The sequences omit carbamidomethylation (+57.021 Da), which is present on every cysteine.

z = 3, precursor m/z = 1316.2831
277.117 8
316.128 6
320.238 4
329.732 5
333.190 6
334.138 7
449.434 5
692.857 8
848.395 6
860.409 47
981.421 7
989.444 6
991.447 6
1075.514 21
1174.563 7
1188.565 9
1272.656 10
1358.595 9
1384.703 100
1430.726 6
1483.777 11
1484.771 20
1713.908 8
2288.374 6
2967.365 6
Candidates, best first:
- TAEDLCYVDKYSEWEAAGFEVVPVLSQPDESVWK | 60%
Observed mass: 3945.827 Da
Peak annotations:
y2: 333.190
y7: 860.409
y9: 1075.514
y12: 1384.703
y12++: 692.857
y13: 1483.777
b11: 1358.595
internal FE: 277.117
internal EW: 316.128
internal GFE: 334.138

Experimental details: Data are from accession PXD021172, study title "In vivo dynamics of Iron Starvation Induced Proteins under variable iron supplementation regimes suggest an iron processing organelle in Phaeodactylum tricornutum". The analysed material came from Phaeodactylum tricornutum. Experimental condition: material: cells. The enzyme used for digestion was trypsin. Instrument of acquisition: Q Exactive Plus.